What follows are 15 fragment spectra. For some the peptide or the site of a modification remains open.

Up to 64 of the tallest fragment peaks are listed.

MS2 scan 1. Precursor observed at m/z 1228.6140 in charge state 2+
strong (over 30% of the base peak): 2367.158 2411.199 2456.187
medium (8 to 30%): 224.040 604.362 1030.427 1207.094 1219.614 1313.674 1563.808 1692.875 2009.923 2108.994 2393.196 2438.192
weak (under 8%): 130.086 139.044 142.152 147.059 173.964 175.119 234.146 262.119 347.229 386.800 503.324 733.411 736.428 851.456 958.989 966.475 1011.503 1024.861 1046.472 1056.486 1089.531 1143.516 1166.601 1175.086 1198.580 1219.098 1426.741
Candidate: NFC[+71.0371]SQLEHIFTVDDLTYLAR
ID confidence: strong
Other candidates: none close
Annotation: 175.119 (y1) | 262.119 (b2) | 736.428 (y6) | 851.456 (y7) | 958.989 (y16-17^2) | 966.475 (y8) | 1030.427 (b8) | 1089.531 (y18-17^2) | 1143.516 (b9) | 1166.601 (y10) | 1219.614 (precursor-18^2) | 1313.674 (y11) | 1426.741 (y12) | 1563.808 (y13) | 1692.875 (y14) | 2456.187 (precursor)

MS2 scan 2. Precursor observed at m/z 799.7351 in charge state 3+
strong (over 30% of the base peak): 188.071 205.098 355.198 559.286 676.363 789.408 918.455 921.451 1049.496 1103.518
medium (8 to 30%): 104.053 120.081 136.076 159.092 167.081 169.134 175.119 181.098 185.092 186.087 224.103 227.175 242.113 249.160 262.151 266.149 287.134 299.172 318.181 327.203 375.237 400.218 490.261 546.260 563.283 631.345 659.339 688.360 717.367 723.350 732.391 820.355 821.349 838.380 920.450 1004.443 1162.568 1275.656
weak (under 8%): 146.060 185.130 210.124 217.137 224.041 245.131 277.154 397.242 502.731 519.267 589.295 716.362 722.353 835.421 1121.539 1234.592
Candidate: QTISYNMPSVLLMEGELDISR selected as M+1
ID confidence: very strong
Other candidates: none close
Elemental formula: C103H170N26O35S2
Cleavages seen: 11 of 20
Stretches of unproven order: Q1-M7, P8-V10, E16-L17
Annotation: 104.053 (imm. M) | 136.076 (imm. Y) | 175.119 (y1) | 262.151 (y2) | 375.237 (y3) | 397.242 (PSVL internal) | 490.261 (y4) | 732.391 (y6) | 789.408 (y7) | 820.355 (b7-18) | 821.349 (b7-17) | 838.380 (b7) | 918.455 (y8) | 1004.443 (b9-18) | 1049.496 (y9) | 1103.518 (b10-18) | 1121.539 (b10) | 1162.568 (y10) | 1234.592 (b11) | 1275.656 (y11)

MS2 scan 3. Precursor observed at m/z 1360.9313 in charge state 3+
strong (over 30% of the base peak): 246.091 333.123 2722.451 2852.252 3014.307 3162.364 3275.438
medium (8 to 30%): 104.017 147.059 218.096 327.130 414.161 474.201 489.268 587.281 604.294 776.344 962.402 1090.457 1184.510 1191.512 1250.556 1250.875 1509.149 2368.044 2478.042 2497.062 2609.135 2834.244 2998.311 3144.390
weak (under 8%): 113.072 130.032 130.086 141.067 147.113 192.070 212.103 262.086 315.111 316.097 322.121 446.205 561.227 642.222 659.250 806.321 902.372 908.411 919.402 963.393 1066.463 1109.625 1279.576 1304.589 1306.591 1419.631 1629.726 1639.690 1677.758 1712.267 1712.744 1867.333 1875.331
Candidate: C[+71.0371]ASPNDFIFYNQLEGGN[-17.0265]GSVVHSGDNLTGAGEGDDENVK
ID confidence: very weak
Other candidates: C[+71.0371]ASPNDFIFYNQLEGGNGSVVHSGDN[-17.0265]LTGAGEGDDENVK, very weak
The doubt is over which residue is modified.
Annotation, taking the likeliest candidate: 130.086 (y1-17) | 147.059 (a1) | 147.113 (y1) | 212.103 (PN internal) | 218.096 (a2) | 246.091 (b2) | 315.111 (b3-18) | 327.130 (PND internal) | 333.123 (b3) | 414.161 (SPND internal) | 474.201 (PNDF internal) | 489.268 (y4) | 587.281 (PNDFI internal) | 604.294 (y5) | 642.222 (b6-17) | 659.250 (b6) | 776.344 (y7) | 806.321 (b7) | 902.372 (b8-17) | 919.402 (b8) | 962.402 (y9) | 1066.463 (b9) | 1090.457 (y11) | 1184.510 (y25^2) | 1191.512 (y12) | 1304.589 (y13) | 1629.726 (y32-17^2) | 2368.044 (y25) | 2497.062 (y26) | 2834.244 (y29-18) | 2852.252 (y29) | 2998.311 (y30-17) | 3144.390 (y31-18) | 3162.364 (y31) | 3275.438 (y32)

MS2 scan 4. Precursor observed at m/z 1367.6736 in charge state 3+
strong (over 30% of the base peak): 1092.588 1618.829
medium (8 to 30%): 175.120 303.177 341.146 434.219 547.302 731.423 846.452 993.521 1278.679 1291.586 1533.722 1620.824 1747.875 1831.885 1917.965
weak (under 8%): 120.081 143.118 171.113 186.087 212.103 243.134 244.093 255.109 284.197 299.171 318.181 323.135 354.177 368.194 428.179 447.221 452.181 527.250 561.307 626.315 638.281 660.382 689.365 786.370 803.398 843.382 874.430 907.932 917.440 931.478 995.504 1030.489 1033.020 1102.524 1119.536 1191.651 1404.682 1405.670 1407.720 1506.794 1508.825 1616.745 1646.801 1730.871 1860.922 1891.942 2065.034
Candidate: VALYNQNGSTAGDIELNASVFGIEP(ox)NESVVFDAILMQR selected as M+3
ID confidence: very strong
Other candidates: none close
Elemental formula: C179H281N47O61S
Cleavages seen: 23 of 37
Stretches of unproven order: V1-A2, Y4-N5, G8-A11, G12-D13, N17-A18, S19-N26
Annotation: 120.081 (imm. F) | 143.118 (a2) | 171.113 (b2) | 175.120 (y1) | 186.087 (NA internal) | 243.134 (IE internal) | 244.093 (NE internal) | 284.197 (b3) | 299.171 (LNA internal) | 303.177 (y2) | 318.181 (FGI internal) | 434.219 (y3) | 447.221 (FGIE internal) | 547.302 (y4) | 561.307 (b5) | 660.382 (y5) | 689.365 (b6) | 731.423 (y6) | 786.370 (b7-17) | 803.398 (b7) | 846.452 (y7) | 993.521 (y8) | 1030.489 (b10-18) | 1092.588 (y9) | 1102.524 (b11-17) | 1119.536 (b11) | 1191.651 (y10) | 1278.679 (y11) | 1291.586 (b13) | 1404.682 (b14) | 1407.720 (y12) | 1533.722 (b15) | 1646.801 (b16) | 1831.885 (b18)

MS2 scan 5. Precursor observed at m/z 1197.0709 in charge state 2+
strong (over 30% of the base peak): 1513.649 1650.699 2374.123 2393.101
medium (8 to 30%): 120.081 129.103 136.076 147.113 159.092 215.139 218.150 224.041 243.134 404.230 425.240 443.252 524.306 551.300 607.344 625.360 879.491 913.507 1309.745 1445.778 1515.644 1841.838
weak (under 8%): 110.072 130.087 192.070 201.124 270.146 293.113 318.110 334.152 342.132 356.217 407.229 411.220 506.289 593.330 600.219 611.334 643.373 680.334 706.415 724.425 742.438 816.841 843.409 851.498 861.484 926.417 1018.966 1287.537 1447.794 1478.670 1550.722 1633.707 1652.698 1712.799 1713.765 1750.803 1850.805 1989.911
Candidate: ELLSVTVHPEDEEAYEFWAK selected as M+1
ID confidence: very strong
Other candidates: none close
Elemental formula: C110H158N24O36
Cleavages seen: 14 of 19
Stretches of unproven order: E1-L2, P9-E10, D11-A14
Annotation: 110.072 (imm. H) | 120.081 (imm. F) | 129.103 (y1-18) | 130.087 (y1-17) | 136.076 (imm. Y) | 147.113 (y1) | 159.092 (imm. W) | 201.124 (y2-17) | 215.139 (a2) | 218.150 (y2) | 243.134 (b2) | 293.113 (YE internal) | 342.132 (PED internal) | 356.217 (b3) | 404.230 (y3) | 425.240 (b4-18) | 443.252 (b4) | 524.306 (b5-18) | 551.300 (y4) | 600.219 (PEDEE internal) | 625.360 (b6-18) | 643.373 (b6) | 680.334 (y5) | 724.425 (b7-18) | 742.438 (b7) | 816.841 (y13-18^2) | 843.409 (y6) | 851.498 (a8) | 861.484 (b8-18) | 879.491 (b8) | 1018.966 (y17^2) | 1287.537 (y10) | 1513.649 (y12) | 1633.707 (y13-17) | 1650.699 (y13) | 1712.799 (b15) | 1841.838 (b16) | 1850.805 (y15)

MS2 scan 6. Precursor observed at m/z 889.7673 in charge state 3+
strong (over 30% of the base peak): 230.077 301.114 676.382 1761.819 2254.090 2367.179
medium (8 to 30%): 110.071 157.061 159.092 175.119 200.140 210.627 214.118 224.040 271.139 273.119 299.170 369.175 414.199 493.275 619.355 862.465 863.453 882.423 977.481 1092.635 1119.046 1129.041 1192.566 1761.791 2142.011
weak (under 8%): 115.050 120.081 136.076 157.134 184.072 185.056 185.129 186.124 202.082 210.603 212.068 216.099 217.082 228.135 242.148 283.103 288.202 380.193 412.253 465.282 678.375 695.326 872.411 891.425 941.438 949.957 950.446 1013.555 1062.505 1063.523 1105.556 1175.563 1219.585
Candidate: NN(deam)AILELHPGAGGTESQDWGSMLLR
ID confidence: strong
Other candidates: N(deam)NAILELHPGAGGTESQDWGSMLLR, very weak
The doubt is over which residue is modified.
Elemental formula: C114H179N33O39S
Cleavages seen: 12 of 24
Stretches of unproven order: N1-N2, L5-H8, P9-E15, S21-L23
Annotation, taking the likeliest candidate: 110.071 (imm. H) | 115.050 (GG internal) | 157.134 (AI-28 internal) | 159.092 (imm. W) | 175.119 (y1) | 185.129 (AI internal) | 202.082 (a2) | 212.068 (b2-18) | 216.099 (SQ internal) | 217.082 (ES internal) | 230.077 (b2) | 273.119 (a3) | 283.103 (b3-18) | 288.202 (y2) | 301.114 (b3) | 380.193 (ELH internal) | 414.199 (b4) | 493.275 (LELH internal) | 619.355 (y5) | 676.382 (y6) | 862.465 (y7) | 872.411 (y17-18^2) | 941.438 (y18-17^2) | 977.481 (y8) | 1062.505 (y20-17^2) | 1105.556 (y9) | 1119.046 (y21-17^2) | 1175.563 (y10-17) | 1192.566 (y10) | 1761.819 (y17) | 2254.090 (y21) | 2367.179 (y22)

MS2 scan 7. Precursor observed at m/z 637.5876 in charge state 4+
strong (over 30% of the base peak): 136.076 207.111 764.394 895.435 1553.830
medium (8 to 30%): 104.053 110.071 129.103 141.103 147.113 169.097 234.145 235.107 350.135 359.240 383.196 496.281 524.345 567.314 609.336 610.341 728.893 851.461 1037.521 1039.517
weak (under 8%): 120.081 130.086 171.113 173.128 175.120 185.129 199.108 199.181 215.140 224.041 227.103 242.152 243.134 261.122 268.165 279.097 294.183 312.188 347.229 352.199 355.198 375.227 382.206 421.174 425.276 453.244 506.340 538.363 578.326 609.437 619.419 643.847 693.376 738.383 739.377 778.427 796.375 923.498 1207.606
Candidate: VLVHEADMVPAVNALHEVFELSK
ID confidence: very strong
Other candidates: none close
Elemental formula: C115H183N29O34S
Cleavages seen: 11 of 22
Stretches of unproven order: V1-E5, A6-D7, N13-H16, E17-E20
Annotation: 104.053 (imm. M) | 110.071 (imm. H) | 120.081 (imm. F) | 129.103 (y1-18) | 130.086 (y1-17) | 147.113 (y1) | 234.145 (y2) | 268.165 (VPA internal) | 347.229 (y3) | 382.206 (PAVN internal) | 453.244 (PAVNA internal) | 578.326 (b5) | 643.847 (y11^2) | 693.376 (y12^2) | 728.893 (y13^2) | 764.394 (b7) | 851.461 (y7) | 895.435 (b8) | 1553.830 (y14)

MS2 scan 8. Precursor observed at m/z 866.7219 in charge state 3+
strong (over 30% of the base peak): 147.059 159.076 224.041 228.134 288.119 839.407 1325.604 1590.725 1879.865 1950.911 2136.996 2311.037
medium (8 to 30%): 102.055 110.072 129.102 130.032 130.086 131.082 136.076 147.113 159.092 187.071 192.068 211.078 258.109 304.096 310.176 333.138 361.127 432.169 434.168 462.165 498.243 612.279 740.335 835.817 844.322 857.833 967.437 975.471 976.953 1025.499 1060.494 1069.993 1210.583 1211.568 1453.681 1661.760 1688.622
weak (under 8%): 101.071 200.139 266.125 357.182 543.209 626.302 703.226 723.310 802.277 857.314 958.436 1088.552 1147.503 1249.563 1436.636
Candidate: TGEC[+71.0371]WAFAAHQN[+0.9840]GQSVVQNGMYK
ID confidence: moderate
Other candidates: TGEC[+71.0371]WAFAAHQNGQ[+0.9840]SVVQNGMYK, very weak
The doubt is over which residue is modified.
Annotation, taking the likeliest candidate: 101.071 (imm. Q) | 102.055 (imm. E) | 110.072 (imm. H) | 129.102 (y1-18) | 130.086 (y1-17) | 131.082 (a2) | 136.076 (imm. Y) | 147.113 (y1) | 159.076 (b2) | 159.092 (imm. W) | 187.071 (GE internal) | 200.139 (VQ-28 internal) | 228.134 (VQ internal) | 266.125 (HQ internal) | 288.119 (b3) | 304.096 (EC[+71.0371] internal) | 310.176 (y2) | 432.169 (C[+71.0371]WA internal) | 434.168 (a4) | 462.165 (b4) | 498.243 (y4) | 612.279 (y5) | 723.310 (b13^2) | 740.335 (y6) | 839.407 (y7) | 967.437 (y18-17^2) | 1025.499 (y9) | 1060.494 (y19-17^2) | 1147.503 (y20-17^2) | 1210.583 (y11) | 1325.604 (y12) | 1436.636 (y13-17) | 1453.681 (y13) | 1590.725 (y14) | 1661.760 (y15) | 1879.865 (y17) | 1950.911 (y18) | 2136.996 (y19) | 2311.037 (y20)

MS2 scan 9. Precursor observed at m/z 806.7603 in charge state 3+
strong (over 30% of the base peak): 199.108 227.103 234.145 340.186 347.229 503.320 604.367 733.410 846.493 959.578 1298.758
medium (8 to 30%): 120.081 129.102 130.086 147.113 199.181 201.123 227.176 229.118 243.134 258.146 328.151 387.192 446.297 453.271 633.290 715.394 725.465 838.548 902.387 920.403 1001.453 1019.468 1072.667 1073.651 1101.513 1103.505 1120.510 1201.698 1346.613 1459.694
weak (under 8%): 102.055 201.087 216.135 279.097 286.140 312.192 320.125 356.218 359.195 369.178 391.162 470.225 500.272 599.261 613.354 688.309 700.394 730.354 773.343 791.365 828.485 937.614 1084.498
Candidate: LN(deam)GFAEGTEVTPELLLETGVISK
ID confidence: very strong
Other candidates: none close
Elemental formula: C108H176N24O38
Cleavages seen: 18 of 22
Stretches of unproven order: L1-N2, F4-E6, G7-T8
Annotation: 102.055 (imm. E) | 120.081 (imm. F) | 129.102 (y1-18) | 130.086 (y1-17) | 147.113 (y1) | 199.108 (TP internal) | 199.181 (LL-28 internal) | 201.087 (AE internal) | 201.123 (a2) | 216.135 (y2-18) | 227.103 (PE internal) | 227.176 (LL internal) | 229.118 (b2) | 234.145 (y2) | 243.134 (EL internal) | 258.146 (a3) | 286.140 (b3) | 320.125 (N(deam)GF internal) | 328.151 (TPE internal) | 340.186 (PEL internal) | 347.229 (y3) | 356.218 (ELL internal) | 391.162 (N(deam)GFA internal) | 446.297 (y4) | 453.271 (PELL internal) | 503.320 (y5) | 604.367 (y6) | 633.290 (b6) | 715.394 (y7-18) | 733.410 (y7) | 773.343 (b8-18) | 791.365 (b8) | 828.485 (y8-18) | 846.493 (y8) | 902.387 (b9-18) | 920.403 (b9) | 959.578 (y9) | 1001.453 (b10-18) | 1019.468 (b10) | 1072.667 (y10) | 1120.510 (b11) | 1201.698 (y11) | 1298.758 (y12) | 1346.613 (b13) | 1459.694 (b14)

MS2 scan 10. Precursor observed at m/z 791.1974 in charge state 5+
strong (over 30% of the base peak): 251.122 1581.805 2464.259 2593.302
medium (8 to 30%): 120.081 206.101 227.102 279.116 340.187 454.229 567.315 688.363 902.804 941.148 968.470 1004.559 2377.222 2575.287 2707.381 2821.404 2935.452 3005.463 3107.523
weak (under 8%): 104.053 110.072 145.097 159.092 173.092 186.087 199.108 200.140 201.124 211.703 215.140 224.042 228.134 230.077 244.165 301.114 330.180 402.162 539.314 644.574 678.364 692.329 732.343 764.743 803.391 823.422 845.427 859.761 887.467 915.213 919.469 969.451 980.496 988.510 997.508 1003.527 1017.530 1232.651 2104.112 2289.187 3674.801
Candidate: MFPELNITANDIESSWAGLRPLIHEEGKDPSEISR
ID confidence: strong
Other candidates: none close
Elemental formula: C173H271N47O57S
Cleavages seen: 15 of 34
Stretches of unproven order: M1-F2, P3-N6, T8-A9, D11-I12, S15-W16, G18-I23, G27-K28, P30-R35
Annotation: 104.053 (imm. M) | 110.072 (imm. H) | 120.081 (imm. F) | 145.097 (TA-28 internal) | 159.092 (imm. W) | 173.092 (TA internal) | 186.087 (AN internal) | 199.108 (PE-28 internal) | 200.140 (LN-28 internal) | 201.124 (IS internal) | 215.140 (IT internal) | 227.102 (PE internal) | 228.134 (LN internal) | 230.077 (ND internal) | 251.122 (a2) | 279.116 (b2) | 301.114 (AND internal) | 340.187 (PEL internal) | 402.162 (TAND internal) | 454.229 (PELN internal) | 567.315 (PELNI internal) | 678.364 (y18^3) | 688.363 (y6) | 692.329 (y12^2) | 732.343 (b6) | 803.391 (y7) | 845.427 (b7) | 902.804 (b24^3) | 941.148 (y25^3) | 988.510 (y9) | 2104.112 (y19) | 2377.222 (y21) | 2464.259 (y22) | 2575.287 (y23-18) | 2593.302 (y23) | 2821.404 (y25) | 2935.452 (y26) | 3107.523 (y28)

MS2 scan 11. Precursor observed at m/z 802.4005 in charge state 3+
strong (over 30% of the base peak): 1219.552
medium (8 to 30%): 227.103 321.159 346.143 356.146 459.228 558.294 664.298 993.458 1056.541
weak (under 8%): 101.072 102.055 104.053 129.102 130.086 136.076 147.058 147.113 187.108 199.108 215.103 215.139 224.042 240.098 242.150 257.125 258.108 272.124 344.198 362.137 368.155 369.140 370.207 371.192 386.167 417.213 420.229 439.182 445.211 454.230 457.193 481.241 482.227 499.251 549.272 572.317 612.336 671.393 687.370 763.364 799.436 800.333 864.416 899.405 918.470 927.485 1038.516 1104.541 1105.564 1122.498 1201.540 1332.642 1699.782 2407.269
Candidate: VDM[+15.9949]VLIQQEIPEETVDEVC[+71.0371]K selected as M+1
ID confidence: weak
Other candidates: VDMVLIQQEIP[+15.9949]EETVDEVC[+71.0371]K selected as M+1, very weak
The doubt is over which residue is modified.
Annotation, taking the likeliest candidate: 101.072 (imm. Q) | 102.055 (imm. E) | 104.053 (imm. M) | 129.102 (y1-18) | 130.086 (y1-17) | 147.113 (y1) | 187.108 (a2) | 199.108 (PE-28 internal) | 215.103 (b2) | 227.103 (PE internal) | 240.098 (QE-18 internal) | 242.150 (IQ internal) | 257.125 (QQ internal) | 258.108 (QE internal) | 321.159 (y2) | 356.146 (PEE internal) | 362.137 (b3) | 368.155 (QQE-18 internal) | 370.207 (IQQ internal) | 371.192 (QEI internal) | 386.167 (QQE internal) | 420.229 (y3) | 457.193 (PEET internal) | 499.251 (IQQE internal) | 549.272 (y4) | 664.298 (y5) | 687.370 (b6) | 763.364 (y6) | 864.416 (y7) | 993.458 (y8) | 1122.498 (y9) | 1201.540 (y10-18) | 1219.552 (y10) | 1332.642 (y11) | 1699.782 (y14-18)

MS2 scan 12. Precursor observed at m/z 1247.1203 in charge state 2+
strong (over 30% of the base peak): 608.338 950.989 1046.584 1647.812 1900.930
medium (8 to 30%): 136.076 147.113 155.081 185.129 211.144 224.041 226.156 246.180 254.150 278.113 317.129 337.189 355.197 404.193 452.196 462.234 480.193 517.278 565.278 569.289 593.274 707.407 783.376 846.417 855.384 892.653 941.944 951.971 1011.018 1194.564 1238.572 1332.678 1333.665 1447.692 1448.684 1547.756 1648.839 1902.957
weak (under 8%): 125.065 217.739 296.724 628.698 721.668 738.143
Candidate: AIGYGMPGVTVN(deam)GNDPLEVYQAVK
ID confidence: strong
Other candidates: AIGYGMPGVTVNGN(deam)DPLEVYQAVK, very weak
The doubt is over which residue is modified.
Elemental formula: C111H173N27O36S
Cleavages seen: 11 of 23
Stretches of unproven order: A1-I2, G3-G5, P7-V9, T10-V11, G13-D15, P16-E18, Y20-A22
Annotation, taking the likeliest candidate: 136.076 (imm. Y) | 147.113 (y1) | 155.081 (PG internal) | 185.129 (b2) | 211.144 (PL internal) | 246.180 (y2) | 254.150 (PGV internal) | 278.113 (GYG internal) | 355.197 (PGVT internal) | 462.234 (b5) | 565.278 (a6) | 569.289 (PGVTVN(deam) internal) | 593.274 (b6) | 608.338 (y5) | 707.407 (y6) | 846.417 (b9) | 950.989 (y18^2) | 1046.584 (y9) | 1332.678 (y12) | 1447.692 (y13) | 1448.684 (y13+i) | 1647.812 (y15)

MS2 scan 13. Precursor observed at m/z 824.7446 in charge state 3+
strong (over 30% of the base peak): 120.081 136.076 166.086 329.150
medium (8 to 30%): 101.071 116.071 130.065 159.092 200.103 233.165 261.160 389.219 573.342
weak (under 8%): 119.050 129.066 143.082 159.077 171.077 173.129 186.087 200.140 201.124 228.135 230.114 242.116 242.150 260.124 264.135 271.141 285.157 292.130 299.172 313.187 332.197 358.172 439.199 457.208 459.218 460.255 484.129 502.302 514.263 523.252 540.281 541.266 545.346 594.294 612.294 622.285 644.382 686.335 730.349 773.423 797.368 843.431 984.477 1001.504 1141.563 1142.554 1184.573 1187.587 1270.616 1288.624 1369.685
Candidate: FLQLAAENNWTVANLTSAAQYF
ID confidence: very strong
Other candidates: none close
Elemental formula: C114H166N28O34
Cleavages seen: 12 of 21
Stretches of unproven order: F1-L2, V12-A19
Annotation: 101.071 (imm. Q) | 120.081 (imm. F) | 136.076 (imm. Y) | 143.082 (AA internal) | 159.077 (SA internal) | 159.092 (imm. W) | 166.086 (y1) | 173.129 (TV-28 internal) | 186.087 (AN internal) | 200.103 (AQ internal) | 200.140 (NL-28 internal) | 201.124 (TV internal) | 228.135 (NL internal) | 230.114 (SAA internal) | 233.165 (a2) | 242.116 (TSA-18 internal) | 242.150 (LQ internal) | 260.124 (TSA internal) | 261.160 (b2) | 264.135 (QY-28 internal) | 271.141 (AAQ internal) | 285.157 (VAN internal) | 292.130 (QY internal) | 299.172 (ANL internal) | 313.187 (QLA internal) | 329.150 (y2) | 358.172 (SAAQ internal) | 389.219 (b3) | 439.199 (y3-18) | 457.208 (y3) | 502.302 (b4) | 545.346 (a5) | 573.342 (b5) | 644.382 (b6) | 773.423 (b7) | 984.477 (b9-17) | 1001.504 (b9) | 1187.587 (b10) | 1270.616 (b11-18) | 1288.624 (b11) | 1369.685 (b12-18)

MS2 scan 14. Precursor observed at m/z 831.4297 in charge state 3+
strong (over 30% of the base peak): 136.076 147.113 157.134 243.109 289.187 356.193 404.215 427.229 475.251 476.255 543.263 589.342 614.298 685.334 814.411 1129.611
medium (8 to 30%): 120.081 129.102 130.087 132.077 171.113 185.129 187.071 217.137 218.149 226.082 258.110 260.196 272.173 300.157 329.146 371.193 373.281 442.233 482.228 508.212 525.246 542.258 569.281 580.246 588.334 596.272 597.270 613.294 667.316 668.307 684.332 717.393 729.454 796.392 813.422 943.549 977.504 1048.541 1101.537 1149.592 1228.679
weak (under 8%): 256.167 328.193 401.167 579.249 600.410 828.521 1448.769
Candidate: AIADATSLTEAGYVGEDVENILLK
ID confidence: very strong
Other candidates: none close
Elemental formula: C109H178N26O40
Cleavages seen: 15 of 23
Stretches of unproven order: A1-I2, T6-A11, G15-E16, N20-I21
Annotation: 129.102 (y1-18) | 130.087 (y1-17) | 136.076 (imm. Y) | 147.113 (y1) | 157.134 (a2) | 185.129 (b2) | 256.167 (b3) | 258.110 (ADA internal) | 260.196 (y2) | 300.157 (IAD internal) | 371.193 (b4) | 373.281 (y3) | 401.167 (VGED internal) | 442.233 (b5) | 600.410 (y5) | 729.454 (y6) | 828.521 (y7) | 943.549 (y8) | 1101.537 (b12) | 1129.611 (y10) | 1228.679 (y11) | 1448.769 (y13)

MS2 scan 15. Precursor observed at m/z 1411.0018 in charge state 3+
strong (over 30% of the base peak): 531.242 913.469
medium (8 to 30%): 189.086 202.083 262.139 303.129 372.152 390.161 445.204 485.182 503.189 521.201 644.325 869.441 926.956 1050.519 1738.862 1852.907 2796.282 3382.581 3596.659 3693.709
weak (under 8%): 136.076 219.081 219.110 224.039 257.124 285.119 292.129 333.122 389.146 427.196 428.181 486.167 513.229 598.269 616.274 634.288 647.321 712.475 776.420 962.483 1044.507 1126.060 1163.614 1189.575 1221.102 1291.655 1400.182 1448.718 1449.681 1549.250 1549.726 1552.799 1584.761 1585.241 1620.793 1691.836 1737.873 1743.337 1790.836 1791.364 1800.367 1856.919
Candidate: STNSMINTGSAASIVYQQGAYYAN(deam)GEFIQIHPTAIPGDDK
ID confidence: strong
Other candidates: none close
Elemental formula: C185H280N48O64S
Cleavages seen: 18 of 39
Stretches of unproven order: S1-T2, N7-T8, G9-Q18, G19-Y22, G25-E26, F27-I28, P32-A34, P36-D38, D39-K40
Annotation: 136.076 (imm. Y) | 189.086 (b2) | 202.083 (NS internal) | 219.081 (SM internal) | 257.124 (QQ internal) | 262.139 (y2) | 285.119 (b3-18) | 292.129 (YQ internal) | 303.129 (b3) | 333.122 (NSM internal) | 372.152 (b4-18) | 390.161 (b4) | 503.189 (b5-18) | 513.229 (y5-18) | 521.201 (b5) | 531.242 (y5) | 616.274 (b6-18) | 634.288 (b6) | 644.325 (y6) | 776.420 (y14^2) | 869.441 (y16^2) | 913.469 (y9) | 926.956 (y17^2) | 962.483 (y18^2) | 1050.519 (y10) | 1163.614 (y11) | 1189.575 (y22^2) | 1291.655 (y12) | 1691.836 (y32^2) | 1737.873 (y16) | 1790.836 (y34-17^2) | 1852.907 (y17) | 3382.581 (y32) | 3693.709 (y35-17)

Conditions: The biological material was derived from Bacillus subtilis subsp. subtilis str. 168. The digestion used trypsin. Source instrument: Q Exactive.